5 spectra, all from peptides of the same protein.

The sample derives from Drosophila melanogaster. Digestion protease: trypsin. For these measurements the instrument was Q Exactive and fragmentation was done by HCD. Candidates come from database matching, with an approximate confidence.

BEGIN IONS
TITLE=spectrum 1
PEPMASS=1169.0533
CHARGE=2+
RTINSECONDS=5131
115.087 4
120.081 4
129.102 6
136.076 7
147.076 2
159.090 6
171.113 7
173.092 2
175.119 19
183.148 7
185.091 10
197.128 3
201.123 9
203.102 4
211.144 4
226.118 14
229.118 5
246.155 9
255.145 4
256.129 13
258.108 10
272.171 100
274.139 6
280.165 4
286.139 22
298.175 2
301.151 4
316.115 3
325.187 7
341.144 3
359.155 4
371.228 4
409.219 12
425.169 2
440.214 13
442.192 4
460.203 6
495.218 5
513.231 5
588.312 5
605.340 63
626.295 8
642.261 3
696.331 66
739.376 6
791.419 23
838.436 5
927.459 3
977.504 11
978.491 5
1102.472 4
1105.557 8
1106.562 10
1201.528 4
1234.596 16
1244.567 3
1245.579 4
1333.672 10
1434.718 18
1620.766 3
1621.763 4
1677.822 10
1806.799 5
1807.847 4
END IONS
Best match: TTAADAEGWTVEQWWPVYAR
Confidence: high, 99%
Runners-up: n/a
What each peak is: {"imm. Y": 136.08, "imm. W": 159.09, "int. TA": 173.09, "y1": 175.12, "b2-H2O": 185.09, "int. PV": 197.13, "int. TV": 201.12, "b2": 203.10, "int. VE": 229.12, "y2": 246.16, "b3-H2O": 256.13, "int. EQ": 258.11, "b3": 274.14, "int. DAE": 316.12, "int. TAAD": 359.16, "y3": 409.22, "b5-H2O": 442.19, "b5": 460.20, "b6-H2O": 513.23, "y5-NH3": 588.31, "y5": 605.34, "y6": 791.42, "y7": 977.50, "y8": 1105.56, "y8 isotope": 1106.56, "y9": 1234.60, "y10": 1333.67, "y11": 1434.72, "y13": 1677.82}

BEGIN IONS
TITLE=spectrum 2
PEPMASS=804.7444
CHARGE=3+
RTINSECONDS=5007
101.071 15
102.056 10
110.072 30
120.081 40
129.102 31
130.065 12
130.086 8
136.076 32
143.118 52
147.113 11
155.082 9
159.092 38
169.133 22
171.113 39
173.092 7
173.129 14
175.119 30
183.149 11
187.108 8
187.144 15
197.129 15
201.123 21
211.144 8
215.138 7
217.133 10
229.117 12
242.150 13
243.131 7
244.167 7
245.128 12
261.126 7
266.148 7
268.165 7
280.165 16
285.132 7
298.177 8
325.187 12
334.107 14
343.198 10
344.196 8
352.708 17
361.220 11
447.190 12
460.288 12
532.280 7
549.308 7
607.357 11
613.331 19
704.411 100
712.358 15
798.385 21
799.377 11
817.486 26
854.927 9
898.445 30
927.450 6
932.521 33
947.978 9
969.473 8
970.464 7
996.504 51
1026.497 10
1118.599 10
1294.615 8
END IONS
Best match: AVATIFHNDGPGNWDLPFVSVR
Confidence: high, 99%
Runners-up: n/a
What each peak is: {"imm. H": 110.07, "imm. F": 120.08, "a2": 143.12, "int. GP": 155.08, "imm. W": 159.09, "b2": 171.11, "int. AT": 173.09, "y1": 175.12, "int. LP-CO": 183.15, "int. VS": 187.11, "int. TI-CO": 187.14, "int. TI-H2O": 197.13, "int. DL-CO": 201.12, "int. LP": 211.14, "int. TI": 215.14, "int. PF-CO": 217.13, "int. DL": 229.12, "b3": 242.15, "int. PF": 245.13, "b4-H2O": 325.19, "b4": 343.20, "y3-NH3": 344.20, "y6^2": 352.71, "y3": 361.22, "y4": 460.29, "y5": 607.36, "y6": 704.41, "y7": 817.49, "y8": 932.52, "b9": 969.47, "y17-NH3^2": 970.46, "b10": 1026.50, "y9": 1118.60, "b13": 1294.62}

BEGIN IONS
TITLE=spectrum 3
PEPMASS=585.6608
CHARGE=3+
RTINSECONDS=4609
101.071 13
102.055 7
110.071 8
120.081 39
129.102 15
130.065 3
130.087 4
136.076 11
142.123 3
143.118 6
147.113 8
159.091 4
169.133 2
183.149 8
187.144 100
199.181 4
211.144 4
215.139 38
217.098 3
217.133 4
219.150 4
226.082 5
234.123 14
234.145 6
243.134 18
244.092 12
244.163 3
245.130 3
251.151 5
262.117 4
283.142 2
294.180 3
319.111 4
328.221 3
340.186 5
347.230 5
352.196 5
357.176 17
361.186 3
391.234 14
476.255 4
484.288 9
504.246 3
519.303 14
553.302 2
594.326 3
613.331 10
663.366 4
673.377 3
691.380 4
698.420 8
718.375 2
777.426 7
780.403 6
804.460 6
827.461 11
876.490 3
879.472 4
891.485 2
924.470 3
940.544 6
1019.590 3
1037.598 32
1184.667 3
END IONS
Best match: TLLENFPLELTHLSK
Confidence: high, 99%
Runners-up: n/a
What each peak is: {"imm. E": 102.06, "imm. H": 110.07, "imm. F": 120.08, "y1-H2O": 129.10, "y1-NH3": 130.09, "y1": 147.11, "int. PL-CO": 183.15, "a2": 187.14, "int. PL": 211.14, "b2": 215.14, "int. FP-CO": 217.13, "int. EN-H2O": 226.08, "int. NF-CO": 234.12, "y2": 234.15, "int. LE": 243.13, "int. EN": 244.09, "int. FP": 245.13, "int. HL": 251.15, "int. NF": 262.12, "b3": 328.22, "int. PLE": 340.19, "y3": 347.23, "int. LTH": 352.20, "int. LEN": 357.18, "y4": 484.29, "int. LENF": 504.25, "y9^2": 519.30, "b5-H2O": 553.30, "int. PLELTH": 691.38, "y6": 698.42, "b6": 718.38, "y7": 827.46, "y8": 940.54, "y9-H2O": 1019.59, "y9": 1037.60, "y10": 1184.67}

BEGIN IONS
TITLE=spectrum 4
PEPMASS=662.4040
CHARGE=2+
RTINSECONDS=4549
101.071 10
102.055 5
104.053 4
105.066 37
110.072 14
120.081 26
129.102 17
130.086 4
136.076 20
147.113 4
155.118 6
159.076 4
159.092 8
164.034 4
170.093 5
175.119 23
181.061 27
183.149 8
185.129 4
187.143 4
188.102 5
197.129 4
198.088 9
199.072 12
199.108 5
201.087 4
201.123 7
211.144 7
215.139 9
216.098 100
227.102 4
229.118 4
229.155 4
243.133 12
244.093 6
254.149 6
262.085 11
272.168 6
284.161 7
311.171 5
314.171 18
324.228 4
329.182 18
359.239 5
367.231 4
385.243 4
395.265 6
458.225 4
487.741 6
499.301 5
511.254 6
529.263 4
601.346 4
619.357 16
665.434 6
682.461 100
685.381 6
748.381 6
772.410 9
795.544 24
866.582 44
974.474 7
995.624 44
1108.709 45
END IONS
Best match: SQLEALPILALR
Confidence: high, 99%
Runners-up: n/a
What each peak is: {"imm. Q": 101.07, "imm. E": 102.06, "y1": 175.12, "int. LP-CO": 183.15, "int. AL": 185.13, "a2": 188.10, "b2-H2O": 198.09, "b2-NH3": 199.07, "int. EA": 201.09, "int. LP": 211.14, "int. LE-CO": 215.14, "b2": 216.10, "int. LE": 243.13, "b3-H2O": 311.17, "int. LEA": 314.17, "int. LPI": 324.23, "b3": 329.18, "y3": 359.24, "int. ALPI": 395.27, "b4": 458.23, "b5-H2O": 511.25, "b5": 529.26, "y6-NH3": 665.43, "y6": 682.46, "y7": 795.54, "y8": 866.58, "y9": 995.62, "y10": 1108.71}

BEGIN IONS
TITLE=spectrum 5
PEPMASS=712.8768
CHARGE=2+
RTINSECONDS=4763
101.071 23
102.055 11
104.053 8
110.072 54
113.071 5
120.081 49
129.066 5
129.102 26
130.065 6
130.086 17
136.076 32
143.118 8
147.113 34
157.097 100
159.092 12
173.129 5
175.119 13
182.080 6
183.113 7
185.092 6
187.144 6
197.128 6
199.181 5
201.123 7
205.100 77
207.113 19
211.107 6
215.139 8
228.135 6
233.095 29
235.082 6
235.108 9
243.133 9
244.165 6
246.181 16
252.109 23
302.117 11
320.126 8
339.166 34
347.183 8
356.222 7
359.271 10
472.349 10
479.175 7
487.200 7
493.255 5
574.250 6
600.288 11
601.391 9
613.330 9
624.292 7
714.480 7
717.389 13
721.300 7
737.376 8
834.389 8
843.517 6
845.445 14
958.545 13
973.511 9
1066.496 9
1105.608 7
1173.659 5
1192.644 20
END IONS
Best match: HNLQMLVDDLVK
Confidence: fairly high, 90%
Runners-up: n/a
What each peak is: {"imm. Q": 101.07, "imm. M": 104.05, "imm. H": 110.07, "y1-H2O": 129.10, "y1-NH3": 130.09, "y1": 147.11, "b2-NH3": 235.08, "y2": 246.18, "b2": 252.11, "b3-H2O": 347.18, "b4": 493.26, "b5": 624.29, "b6": 737.38, "b9": 1066.50, "y10": 1173.66}

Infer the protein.
Nucleoporin Nup188 (Nup188, A0A0B4K859).